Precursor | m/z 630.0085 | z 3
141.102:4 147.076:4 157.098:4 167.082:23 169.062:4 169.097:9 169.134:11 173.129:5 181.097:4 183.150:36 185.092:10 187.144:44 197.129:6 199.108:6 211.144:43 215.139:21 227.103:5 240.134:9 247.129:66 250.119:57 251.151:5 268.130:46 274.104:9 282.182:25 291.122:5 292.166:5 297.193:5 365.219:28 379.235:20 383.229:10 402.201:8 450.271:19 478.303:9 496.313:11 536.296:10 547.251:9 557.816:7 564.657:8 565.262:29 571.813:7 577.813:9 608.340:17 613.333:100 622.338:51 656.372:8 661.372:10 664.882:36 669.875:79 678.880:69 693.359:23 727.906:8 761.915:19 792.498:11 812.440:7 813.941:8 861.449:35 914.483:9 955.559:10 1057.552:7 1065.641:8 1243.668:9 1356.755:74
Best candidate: [Acetyl]-SGSKYKPAPLATLPSTLD (0.99)
Formula: C85H138N20O28 | Monoisotopic mass: 1886.9989 Da | Mass error: +2.5 ppm | Explained intensity: 72% | Protein's organism: Mus musculus
What each peak is: int. PA-CO 141.10; int. PS-CO 157.10; int. PS-H2O 167.08; b2-H2O 169.06; int. PA 169.10; int. PL-CO 183.15; int. PS 185.09; int. TL-CO 187.14; int. TL-H2O 197.13; int. PL 211.14; int. TL 215.14; y2 247.13; b3 274.10; int. APL 282.18; int. KY 292.17; int. KPA 297.19; int. PAPL 379.24; int. PLAT 383.23; b4 402.20; int. PAPLA 450.27; int. PLATL 496.31; b10 2+ 536.30; b5-H2O 547.25; b5 565.26; b11 2+ 571.81; b12-H2O 2+ 613.33; b12 2+ 622.34; b13-H2O 2+ 669.88; b13 2+ 678.88; b6 693.36; b15-H2O 2+ 761.92; b16-H2O 2+ 812.44; b8 861.45; b12 1243.67; b13 1356.76

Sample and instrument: Prep note: protease digestion skipped. The instrument used was Q Exactive.